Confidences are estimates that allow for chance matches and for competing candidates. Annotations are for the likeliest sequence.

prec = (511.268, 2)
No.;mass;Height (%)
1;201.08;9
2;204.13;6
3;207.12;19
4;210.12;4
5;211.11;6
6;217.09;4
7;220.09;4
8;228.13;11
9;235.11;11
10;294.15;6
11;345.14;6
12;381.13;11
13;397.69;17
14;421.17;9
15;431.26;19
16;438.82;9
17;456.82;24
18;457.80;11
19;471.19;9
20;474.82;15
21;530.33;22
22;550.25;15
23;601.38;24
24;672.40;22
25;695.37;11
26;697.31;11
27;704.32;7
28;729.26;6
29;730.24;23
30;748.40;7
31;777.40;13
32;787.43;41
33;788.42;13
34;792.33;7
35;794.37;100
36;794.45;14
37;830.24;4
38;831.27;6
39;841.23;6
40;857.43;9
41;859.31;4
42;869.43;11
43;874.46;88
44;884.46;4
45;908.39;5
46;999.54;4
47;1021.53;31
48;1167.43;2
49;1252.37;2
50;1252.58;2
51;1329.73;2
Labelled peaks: 207.12 [a2], 217.09 [b2-H2O], 235.11 [b2], 345.14 [internal SDAA], 421.17 [b4], 431.26 [y4], 530.33 [y5], 601.38 [y6], 672.40 [y7], 787.43 [y8], 857.43 [b9-H2O], 874.46 [y9], 1021.53 [parent]
Top hit: FSDAAVNGIK
Probability correct: 0.99
Mods: none; Formula: C45H72N12O15; Calculated monoisotopic mass: 1020.5240 Da; Bond coverage: 6 of 9; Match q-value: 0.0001

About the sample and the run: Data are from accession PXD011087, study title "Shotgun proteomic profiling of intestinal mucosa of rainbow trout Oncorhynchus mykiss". The sample material stems from Oncorhynchus mykiss. Conditions of this sample: material: posterior intestinal mucosa; treatment: mock exposure (sterile tryptic soya broth); time: 3 days post exposure; extract: FASP tryptic digest. The sample was digested using trypsin. Instrument: TripleTOF 5600.